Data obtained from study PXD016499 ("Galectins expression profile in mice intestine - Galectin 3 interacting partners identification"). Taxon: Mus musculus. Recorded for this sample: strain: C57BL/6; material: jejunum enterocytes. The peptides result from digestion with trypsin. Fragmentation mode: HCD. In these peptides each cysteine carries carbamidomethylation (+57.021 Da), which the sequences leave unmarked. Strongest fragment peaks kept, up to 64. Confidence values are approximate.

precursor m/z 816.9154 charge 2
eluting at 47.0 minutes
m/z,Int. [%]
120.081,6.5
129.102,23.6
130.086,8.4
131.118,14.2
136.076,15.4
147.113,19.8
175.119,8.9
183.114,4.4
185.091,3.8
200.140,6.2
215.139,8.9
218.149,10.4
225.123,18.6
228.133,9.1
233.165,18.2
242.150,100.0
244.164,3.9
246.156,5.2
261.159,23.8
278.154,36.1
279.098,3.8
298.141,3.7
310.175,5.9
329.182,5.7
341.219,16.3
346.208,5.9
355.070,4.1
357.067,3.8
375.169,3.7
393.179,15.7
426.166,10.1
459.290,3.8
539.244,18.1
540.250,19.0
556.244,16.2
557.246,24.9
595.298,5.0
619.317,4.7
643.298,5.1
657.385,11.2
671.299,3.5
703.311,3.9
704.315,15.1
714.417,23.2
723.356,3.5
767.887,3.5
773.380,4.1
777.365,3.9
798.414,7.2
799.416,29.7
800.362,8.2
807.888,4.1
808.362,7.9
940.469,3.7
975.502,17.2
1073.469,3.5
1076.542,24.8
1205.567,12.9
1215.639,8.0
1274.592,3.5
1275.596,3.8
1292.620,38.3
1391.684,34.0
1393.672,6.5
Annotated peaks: y1 +K = 147.113, y2 +A = 218.149, y3 +Q = 346.208, y4 +L = 459.290, y6 +PT = 657.385, y7 +G = 714.417, y9 +CT = 975.502, y10 +T = 1076.542, y11 +E = 1205.567, y12 +S = 1292.620, y13 +V = 1391.684, b2 +IQ = 242.150, b3 +V = 341.219, y1-18 = 129.102, y1-17 = 130.086, y2-18 = 200.140, y3-17 = 329.182, y12-18 = 1274.592, y12-17 = 1275.596, b2-17 = 225.123, b7-18 = 800.362, int TL = 215.139, int QV = 228.133
Assignment: IQVSETCTGPTLQAK
Probability correct: 0.99
Lower-ranked matches: none
Mods: only the fixed ones
Molecular formula: C68H117N19O25S
Mass error: -1.6 ppm
Explained intensity: 51%
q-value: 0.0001
Precursor neutral mass: 1631.816 Da
Order taken from the database: I1-Q2, C7-T8, P10-T11